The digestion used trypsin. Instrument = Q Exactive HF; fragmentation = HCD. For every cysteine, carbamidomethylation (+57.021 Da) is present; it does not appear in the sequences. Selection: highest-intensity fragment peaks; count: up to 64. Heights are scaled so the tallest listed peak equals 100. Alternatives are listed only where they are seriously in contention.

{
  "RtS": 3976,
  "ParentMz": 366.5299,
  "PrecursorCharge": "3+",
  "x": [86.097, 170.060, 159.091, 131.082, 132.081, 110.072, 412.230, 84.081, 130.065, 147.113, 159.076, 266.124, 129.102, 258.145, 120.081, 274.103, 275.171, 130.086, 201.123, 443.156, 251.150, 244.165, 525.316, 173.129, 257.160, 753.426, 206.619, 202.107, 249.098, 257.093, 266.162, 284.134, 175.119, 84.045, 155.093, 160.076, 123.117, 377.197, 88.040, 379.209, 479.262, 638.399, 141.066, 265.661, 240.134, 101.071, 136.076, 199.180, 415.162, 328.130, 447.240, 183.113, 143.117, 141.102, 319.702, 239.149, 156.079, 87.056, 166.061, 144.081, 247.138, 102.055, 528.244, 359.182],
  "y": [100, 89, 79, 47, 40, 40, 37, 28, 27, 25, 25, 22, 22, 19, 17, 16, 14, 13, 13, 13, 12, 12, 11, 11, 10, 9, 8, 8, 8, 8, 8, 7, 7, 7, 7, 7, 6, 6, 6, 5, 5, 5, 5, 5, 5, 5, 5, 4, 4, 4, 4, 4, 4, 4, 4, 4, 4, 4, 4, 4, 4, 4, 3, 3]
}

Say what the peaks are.
84.05: imm. Q-17
84.08: imm. K-17
86.10: imm. L/I
88.04: imm. D
101.07: imm. Q
110.07: imm. H
129.10: y1-18
130.09: y1-17
147.11: y1
159.09: imm. W
206.62: y3^2
257.16: y2-18
258.15: y2-17
274.10: int. SAD
275.17: y2
319.70: y5^2
379.21: int. IHQ
412.23: y3
479.26: int. DLIH
525.32: y4
638.40: y5
753.43: y6

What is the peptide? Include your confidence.
WSADLIHQK, probability 0.99

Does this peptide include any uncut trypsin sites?
The peptide contains none.

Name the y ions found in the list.
y1, y2, y3, y4, y5 and y6.

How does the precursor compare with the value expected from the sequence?
Computed m/z 366.5295, giving +1.2 ppm error.